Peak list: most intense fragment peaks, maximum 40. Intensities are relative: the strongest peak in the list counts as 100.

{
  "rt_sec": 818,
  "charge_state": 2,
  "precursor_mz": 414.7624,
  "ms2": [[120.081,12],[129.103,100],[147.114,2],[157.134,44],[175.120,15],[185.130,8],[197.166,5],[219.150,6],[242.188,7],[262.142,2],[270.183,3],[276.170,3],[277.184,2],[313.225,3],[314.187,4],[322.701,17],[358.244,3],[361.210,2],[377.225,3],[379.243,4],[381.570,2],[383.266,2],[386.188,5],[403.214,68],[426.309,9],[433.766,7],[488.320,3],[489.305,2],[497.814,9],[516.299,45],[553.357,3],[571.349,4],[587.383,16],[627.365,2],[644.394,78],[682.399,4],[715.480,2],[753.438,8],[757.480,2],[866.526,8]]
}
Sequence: AIKIPMR (confident, 99%)
Modifications: none; Formula: C37H69N11O8S; Monoisotopic mass: 827.5051 Da; Source protein: UPF0229 protein ABC1477 (DEACI_1901, A0A8S0XWT2); Order taken from the database: P5-M6
Matched peaks: {"y1": 175.120, "y3": 403.214, "y4": 516.299, "y5": 644.394, "y5++": 322.701, "y6": 757.480, "y6++": 379.243, "b2": 185.130, "b3": 313.225, "b4": 426.309, "y3-NH3": 386.188, "y5-NH3": 627.365, "y5-NH3++": 314.187, "a2": 157.134, "int(IK)": 242.188}
Looks chimeric with: VFKLAEHLKR [z=3] - y4 553.357, y5 682.399, y6 753.438, y7 866.526

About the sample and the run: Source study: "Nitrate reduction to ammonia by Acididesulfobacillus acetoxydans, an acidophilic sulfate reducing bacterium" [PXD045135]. The sample derives from Acididesulfobacillus acetoxydans. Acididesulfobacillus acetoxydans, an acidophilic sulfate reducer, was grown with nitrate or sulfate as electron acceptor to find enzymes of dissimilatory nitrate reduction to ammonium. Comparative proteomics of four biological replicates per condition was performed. Cleavage enzyme: trypsin. Mass spectrometer Orbitrap Exploris 480, fragmentation HCD.